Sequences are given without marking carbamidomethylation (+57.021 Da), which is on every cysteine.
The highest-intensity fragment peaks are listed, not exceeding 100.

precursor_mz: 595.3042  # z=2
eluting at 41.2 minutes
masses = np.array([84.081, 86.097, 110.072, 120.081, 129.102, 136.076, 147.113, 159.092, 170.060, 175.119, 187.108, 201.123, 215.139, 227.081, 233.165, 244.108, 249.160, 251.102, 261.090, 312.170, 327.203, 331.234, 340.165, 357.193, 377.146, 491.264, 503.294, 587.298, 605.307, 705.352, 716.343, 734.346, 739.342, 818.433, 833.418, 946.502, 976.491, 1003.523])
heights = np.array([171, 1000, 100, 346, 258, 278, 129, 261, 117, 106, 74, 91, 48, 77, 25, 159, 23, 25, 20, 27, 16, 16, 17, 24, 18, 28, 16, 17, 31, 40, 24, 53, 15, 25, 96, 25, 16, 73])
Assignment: WGIVENCLAK
Conf.: confident
Molecular formula: C53H84N14O15S; Calculated mass: 1188.5961 Da; Precursor mass error: -1.9 ppm; Explained intensity: 63%; Cleavages seen: 8 of 9; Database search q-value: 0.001; Observed mass: 1188.594 Da
Identified fragments: 86.10 imm L/I, 159.09 imm W, 129.10 y1-H2O+, 84.08 imm K-NH3, 244.11 b2+, 147.11 y1+, 833.42 y7+, 201.12 y2-NH3+, 1003.52 y9+, 734.35 y6+, 605.31 y5+, 491.26 y4+, 946.50 y8+, 357.19 b3+, 716.34 y6-H2O+, 331.23 y3+

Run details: Cleavage enzyme: trypsin. Acquired on Q Exactive HF.